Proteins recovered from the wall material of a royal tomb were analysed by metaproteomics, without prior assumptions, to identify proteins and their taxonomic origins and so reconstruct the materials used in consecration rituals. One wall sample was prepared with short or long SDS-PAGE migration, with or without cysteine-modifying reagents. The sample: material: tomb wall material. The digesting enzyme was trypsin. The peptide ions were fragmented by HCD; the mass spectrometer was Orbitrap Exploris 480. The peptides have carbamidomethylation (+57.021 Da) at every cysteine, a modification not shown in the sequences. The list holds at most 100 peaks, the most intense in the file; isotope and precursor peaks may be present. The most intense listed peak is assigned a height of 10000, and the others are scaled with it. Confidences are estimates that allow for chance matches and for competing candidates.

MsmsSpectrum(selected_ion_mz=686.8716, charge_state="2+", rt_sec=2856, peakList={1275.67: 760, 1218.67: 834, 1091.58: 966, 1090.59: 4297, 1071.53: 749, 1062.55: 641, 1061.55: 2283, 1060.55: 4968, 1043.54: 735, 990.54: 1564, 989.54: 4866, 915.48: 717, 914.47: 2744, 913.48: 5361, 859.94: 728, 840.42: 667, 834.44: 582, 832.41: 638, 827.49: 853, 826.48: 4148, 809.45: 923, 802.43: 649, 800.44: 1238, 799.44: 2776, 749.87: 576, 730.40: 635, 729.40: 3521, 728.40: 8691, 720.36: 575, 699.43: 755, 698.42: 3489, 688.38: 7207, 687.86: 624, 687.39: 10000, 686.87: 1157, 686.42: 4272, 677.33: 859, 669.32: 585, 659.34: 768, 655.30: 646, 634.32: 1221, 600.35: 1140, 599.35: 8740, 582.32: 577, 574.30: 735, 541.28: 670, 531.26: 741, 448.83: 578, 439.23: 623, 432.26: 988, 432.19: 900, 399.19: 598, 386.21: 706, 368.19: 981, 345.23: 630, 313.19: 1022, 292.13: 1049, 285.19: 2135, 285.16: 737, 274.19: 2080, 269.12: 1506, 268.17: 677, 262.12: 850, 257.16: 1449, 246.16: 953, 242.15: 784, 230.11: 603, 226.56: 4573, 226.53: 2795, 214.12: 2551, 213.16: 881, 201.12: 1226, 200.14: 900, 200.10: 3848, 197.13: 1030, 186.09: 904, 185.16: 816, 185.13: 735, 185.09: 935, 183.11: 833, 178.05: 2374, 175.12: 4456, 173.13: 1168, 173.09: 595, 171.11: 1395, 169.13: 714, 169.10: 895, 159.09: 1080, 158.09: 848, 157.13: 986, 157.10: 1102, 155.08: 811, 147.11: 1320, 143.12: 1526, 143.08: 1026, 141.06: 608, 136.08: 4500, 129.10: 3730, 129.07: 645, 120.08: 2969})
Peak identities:
  120.08 imm F
  143.08 b2
  158.09 y1-NH3
  175.12 y1
  200.10 b3
  242.15 int(AGL)
  246.16 y2
  285.19 a4
  313.19 b4
  345.23 y3
  728.40 y7
  729.40 y7 isotope
  730.40 y7 2nd isotope
  799.44 y8
  913.48 y9
  1060.55 y10
  1061.55 y10 isotope
  1062.55 y10 2nd isotope
Putative peptide: AAGLFNAPASQVAR - almost certain
Modifications: none
Molecular formula: C60H97N19O18
Theoretical neutral mass: 1371.7259 Da
Bond coverage: 9 of 13